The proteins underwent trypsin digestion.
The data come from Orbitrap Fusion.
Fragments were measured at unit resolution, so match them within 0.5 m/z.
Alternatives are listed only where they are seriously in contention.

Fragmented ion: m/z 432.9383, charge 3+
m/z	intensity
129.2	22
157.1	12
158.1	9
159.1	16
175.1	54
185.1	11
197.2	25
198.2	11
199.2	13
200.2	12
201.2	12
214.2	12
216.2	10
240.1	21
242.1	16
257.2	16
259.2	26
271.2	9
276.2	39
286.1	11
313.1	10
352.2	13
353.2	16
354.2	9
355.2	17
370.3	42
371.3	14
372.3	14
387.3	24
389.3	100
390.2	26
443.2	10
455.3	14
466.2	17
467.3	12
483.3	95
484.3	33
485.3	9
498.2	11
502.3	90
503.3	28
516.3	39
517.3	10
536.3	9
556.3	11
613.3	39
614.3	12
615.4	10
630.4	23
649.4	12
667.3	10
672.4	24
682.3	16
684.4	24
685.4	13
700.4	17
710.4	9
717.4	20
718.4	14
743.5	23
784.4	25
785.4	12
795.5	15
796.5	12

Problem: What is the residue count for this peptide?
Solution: Peptide length = 11 residues.

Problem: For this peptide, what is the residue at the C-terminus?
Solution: Arginine, R.

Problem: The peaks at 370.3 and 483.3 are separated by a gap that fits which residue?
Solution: Between the peaks lies a gap of 113.0, matching leucine or isoleucine (L/I), for which the residue mass is 113.1.

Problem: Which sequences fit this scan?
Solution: KQILPSQIITR, probability 99%

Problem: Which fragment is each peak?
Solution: {"389.3": "y3", "483.3": "b4", "502.3": "y4", "175.1": "y1", "370.3": "b3", "276.2": "y2", "484.3": "b4 isotope", "503.3": "y4 isotope", "390.2": "y3 isotope", "259.2": "y2-NH3", "630.4": "y5", "129.2": "b2 2+", "240.1": "b2-NH3", "717.4": "y6", "242.1": "b4 2+", "257.2": "b2", "353.2": "b3-NH3", "795.5": "b7", "372.3": "y3-NH3", "352.2": "b3-H2O", "157.1": "y1-H2O", "649.4": "b6-H2O", "667.3": "b6"}

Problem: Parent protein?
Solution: Dihydroxy-acid dehydratase (ilvD, Q11AD1), residues 245 to 255.